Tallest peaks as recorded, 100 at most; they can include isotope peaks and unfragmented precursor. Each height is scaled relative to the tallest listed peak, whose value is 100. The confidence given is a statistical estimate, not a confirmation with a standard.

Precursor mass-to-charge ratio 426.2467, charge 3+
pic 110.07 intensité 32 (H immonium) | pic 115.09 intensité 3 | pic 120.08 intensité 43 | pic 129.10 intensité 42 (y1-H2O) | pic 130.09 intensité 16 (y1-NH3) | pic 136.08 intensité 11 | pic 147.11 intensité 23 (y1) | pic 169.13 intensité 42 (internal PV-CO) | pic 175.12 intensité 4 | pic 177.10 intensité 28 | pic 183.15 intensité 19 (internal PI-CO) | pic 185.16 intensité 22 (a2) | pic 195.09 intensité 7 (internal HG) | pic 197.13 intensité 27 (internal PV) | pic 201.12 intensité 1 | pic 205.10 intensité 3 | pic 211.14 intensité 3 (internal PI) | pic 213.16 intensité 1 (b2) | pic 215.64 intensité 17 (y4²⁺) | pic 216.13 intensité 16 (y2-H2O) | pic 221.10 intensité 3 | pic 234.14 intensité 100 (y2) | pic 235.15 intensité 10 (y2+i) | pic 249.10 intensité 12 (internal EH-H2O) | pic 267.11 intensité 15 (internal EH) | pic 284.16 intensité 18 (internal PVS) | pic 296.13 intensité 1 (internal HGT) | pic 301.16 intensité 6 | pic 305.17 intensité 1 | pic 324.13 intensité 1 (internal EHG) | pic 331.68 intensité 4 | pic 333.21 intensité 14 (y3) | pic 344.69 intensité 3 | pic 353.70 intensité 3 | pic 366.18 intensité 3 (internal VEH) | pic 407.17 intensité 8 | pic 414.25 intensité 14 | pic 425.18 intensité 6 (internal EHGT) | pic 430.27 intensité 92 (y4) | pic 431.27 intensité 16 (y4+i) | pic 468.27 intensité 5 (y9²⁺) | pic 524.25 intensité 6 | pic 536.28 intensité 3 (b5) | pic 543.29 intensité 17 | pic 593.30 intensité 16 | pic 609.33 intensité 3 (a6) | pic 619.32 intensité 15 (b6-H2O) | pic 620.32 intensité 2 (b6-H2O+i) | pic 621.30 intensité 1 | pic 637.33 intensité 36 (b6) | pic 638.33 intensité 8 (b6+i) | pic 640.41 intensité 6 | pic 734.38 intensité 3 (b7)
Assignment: IVEHGTPIPVSK (0.99)
Modified residues: none; Molecular formula: C58H97N15O17; Calculated monoisotopic mass: 1275.7187 Da; Precursor error: -0.3 ppm; Intensity explained: 78%; Bond coverage: 9 of 11; Neutral mass: 1275.718 Da; Stretches of unproven order: I1-V2, H4-G5

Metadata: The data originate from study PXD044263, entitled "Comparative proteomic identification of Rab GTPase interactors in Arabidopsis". The biological source of the sample is Arabidopsis thaliana. Sample conditions: strain: Col-0; material: roots; treatment: naphthyl acetic acid; dose: 5 µM; time: 3 days after treatment (17 days growth); medium: 0.3x Murashige and Skoog, 1% sucrose, liquid; extract: anti-GFP co-immunoprecipitation of crosslinked microsomes. The protease here was trypsin. Analysis was carried out on Q Exactive.